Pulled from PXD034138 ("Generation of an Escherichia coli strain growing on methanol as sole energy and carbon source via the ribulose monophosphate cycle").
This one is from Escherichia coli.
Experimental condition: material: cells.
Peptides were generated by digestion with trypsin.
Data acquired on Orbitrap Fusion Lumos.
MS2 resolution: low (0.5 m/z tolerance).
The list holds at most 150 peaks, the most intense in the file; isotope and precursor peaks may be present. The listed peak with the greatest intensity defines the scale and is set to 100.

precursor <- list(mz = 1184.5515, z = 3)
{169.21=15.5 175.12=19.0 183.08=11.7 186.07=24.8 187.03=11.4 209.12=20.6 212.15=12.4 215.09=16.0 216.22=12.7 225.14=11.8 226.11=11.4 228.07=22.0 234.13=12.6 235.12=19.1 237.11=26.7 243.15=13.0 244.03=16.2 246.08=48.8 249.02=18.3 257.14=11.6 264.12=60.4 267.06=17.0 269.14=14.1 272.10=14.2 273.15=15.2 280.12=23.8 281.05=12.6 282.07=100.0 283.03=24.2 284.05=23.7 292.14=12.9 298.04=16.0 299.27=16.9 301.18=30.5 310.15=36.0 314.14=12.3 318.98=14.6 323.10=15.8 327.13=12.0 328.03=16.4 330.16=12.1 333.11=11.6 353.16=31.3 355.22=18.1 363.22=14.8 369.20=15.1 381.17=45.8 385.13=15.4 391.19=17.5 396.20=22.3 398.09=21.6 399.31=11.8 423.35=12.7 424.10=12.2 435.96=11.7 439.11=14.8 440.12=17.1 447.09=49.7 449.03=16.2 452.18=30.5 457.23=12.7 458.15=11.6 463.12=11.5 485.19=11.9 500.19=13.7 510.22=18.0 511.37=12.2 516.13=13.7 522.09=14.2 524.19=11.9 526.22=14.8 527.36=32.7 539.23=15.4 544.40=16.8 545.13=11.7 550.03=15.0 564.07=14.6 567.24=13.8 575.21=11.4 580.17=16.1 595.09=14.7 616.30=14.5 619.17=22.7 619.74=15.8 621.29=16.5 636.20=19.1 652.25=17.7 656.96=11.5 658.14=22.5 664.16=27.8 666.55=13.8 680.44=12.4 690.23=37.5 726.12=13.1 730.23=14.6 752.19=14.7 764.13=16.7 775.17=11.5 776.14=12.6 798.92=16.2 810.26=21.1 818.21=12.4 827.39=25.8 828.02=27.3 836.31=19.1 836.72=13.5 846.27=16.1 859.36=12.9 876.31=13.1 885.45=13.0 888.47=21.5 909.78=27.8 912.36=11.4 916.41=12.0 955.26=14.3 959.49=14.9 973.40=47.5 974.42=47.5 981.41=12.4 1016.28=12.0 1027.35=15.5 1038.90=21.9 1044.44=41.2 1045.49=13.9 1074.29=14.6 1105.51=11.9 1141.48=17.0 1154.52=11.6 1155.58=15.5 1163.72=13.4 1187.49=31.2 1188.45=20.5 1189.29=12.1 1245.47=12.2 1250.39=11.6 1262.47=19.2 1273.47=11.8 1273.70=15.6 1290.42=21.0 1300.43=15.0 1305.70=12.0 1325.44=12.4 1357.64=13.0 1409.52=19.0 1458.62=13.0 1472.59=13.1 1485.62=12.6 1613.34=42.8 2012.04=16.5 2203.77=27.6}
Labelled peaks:
ion	m/z
b(3)-H2O	264.12
b(3)	282.07
y(2)-H2O	292.14
y(2)	310.15
a(4)	353.16
b(4)	381.17
y(3)	447.09
b(5)	452.18
b(6)	567.24
y(5)	690.23
y(6)-NH3	859.36
y(6)	876.31
y(7)	973.40
y(8)	1044.44
y(8) iso1	1045.49
y(9)-H2O	1154.52
b(11)	1187.49
b(11) iso1	1188.45
y(10)	1273.47
b(13)	1357.64
y(12)	1458.62
b(14)	1485.62
Sequence: GSHVADADRYDLGQGAGFYLNATQAPWNEHYK
ID confidence: 99%
PTMs: none
Formula: C158H223N45O50
Explained intensity: 23%
Bonds covered: 15 of 31
Observed mass: 3550.633 Da
Order taken from the database: G1-H3, A7-D11, L12-G13, G15-L20, N21-A22, T23-Q24, N28-E29, Y31-K32